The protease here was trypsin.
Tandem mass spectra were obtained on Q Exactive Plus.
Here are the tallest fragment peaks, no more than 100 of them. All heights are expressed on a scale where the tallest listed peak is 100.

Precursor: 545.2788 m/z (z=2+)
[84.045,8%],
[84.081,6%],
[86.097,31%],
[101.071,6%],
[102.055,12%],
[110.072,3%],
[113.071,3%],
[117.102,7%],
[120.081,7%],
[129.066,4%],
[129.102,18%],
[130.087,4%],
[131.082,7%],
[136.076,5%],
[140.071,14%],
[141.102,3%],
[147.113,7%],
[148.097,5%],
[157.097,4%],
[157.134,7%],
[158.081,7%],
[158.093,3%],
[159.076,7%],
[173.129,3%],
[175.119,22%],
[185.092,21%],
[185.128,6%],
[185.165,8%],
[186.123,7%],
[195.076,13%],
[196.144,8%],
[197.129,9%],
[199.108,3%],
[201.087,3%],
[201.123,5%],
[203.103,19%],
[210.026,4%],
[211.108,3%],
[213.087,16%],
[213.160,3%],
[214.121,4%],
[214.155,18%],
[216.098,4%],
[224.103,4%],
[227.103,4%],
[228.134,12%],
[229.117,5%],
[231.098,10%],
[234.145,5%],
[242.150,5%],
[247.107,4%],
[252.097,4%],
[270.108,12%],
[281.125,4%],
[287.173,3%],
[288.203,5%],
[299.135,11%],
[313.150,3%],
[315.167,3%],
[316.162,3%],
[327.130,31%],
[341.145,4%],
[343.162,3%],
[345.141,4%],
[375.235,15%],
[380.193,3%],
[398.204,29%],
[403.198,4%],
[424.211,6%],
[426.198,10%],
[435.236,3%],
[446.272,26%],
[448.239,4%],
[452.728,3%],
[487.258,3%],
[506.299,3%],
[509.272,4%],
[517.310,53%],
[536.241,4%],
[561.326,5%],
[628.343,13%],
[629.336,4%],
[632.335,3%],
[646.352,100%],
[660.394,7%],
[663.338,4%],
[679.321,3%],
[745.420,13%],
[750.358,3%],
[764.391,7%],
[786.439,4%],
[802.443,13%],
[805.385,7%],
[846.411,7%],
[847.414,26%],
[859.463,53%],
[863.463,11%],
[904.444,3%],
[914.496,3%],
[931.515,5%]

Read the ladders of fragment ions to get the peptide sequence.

The precursor m/z of 545.2788 at charge 2+ translates to a neutral mass of 1088.543 Da.

Take water plus a proton (19.018) as the start and read the y series from the C-terminus:
y1 175.119: +156.101 = R
y2 288.203: +113.084 = L/I
y3 375.235: +87.032 = S
y4 446.272: +71.037 = A
y5 517.310: +71.038 = A
y6 646.352: +129.042 = E
y7 745.420: +99.068 = V
y8 802.443: +57.023 = G
y9 859.463: +57.020 = G
Difference between MH+ and the last y ion: 230.09 = a gap, perhaps E + T

b ladder from the N-terminus, baseline proton = 1.007:
b2 231.098: +230.091 = a gap, perhaps E + T, or M + V
b ion 345.141: +114.043 = a gap consistent with N, or G + G

What the steps support is [230.091 Da]GGVEAASLR; they leave the rest open. Any L could be I.

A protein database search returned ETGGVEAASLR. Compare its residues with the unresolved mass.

230.091 = ET (calculated 230.090)
Peptide mass: 1088.546 Da (calculated).

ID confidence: 99%
Peak annotations: 646.352 = y6, 517.310 = y5, 859.463 = y9, 86.097 = Imm-L/I, 327.130 = b4-H2O, 446.272 = y4, 175.119 = y1, 203.103 = a2, 129.102 = int(GV-CO), 213.087 = b2-H2O, 375.235 = y3, 628.343 = y6-H2O, 745.420 = y7, 802.443 = y8, 270.108 = b3-H2O, 102.055 = a1, 426.198 = b5-H2O, 231.098 = b2, 84.045 = Imm-E-H2O, 159.076 = int(TG), 131.082 = int(TG-CO), 229.117 = int(VE), 201.123 = int(SL), 288.203 = y2, 345.141 = b4, 157.097 = int(GV), 216.098 = int(TGG), 158.093 = y1-NH3, 315.167 = y6-NH3++, 211.108 = int(VE-H2O), 173.129 = int(SL-CO), 343.162 = int(GGVE), 201.087 = int(EA)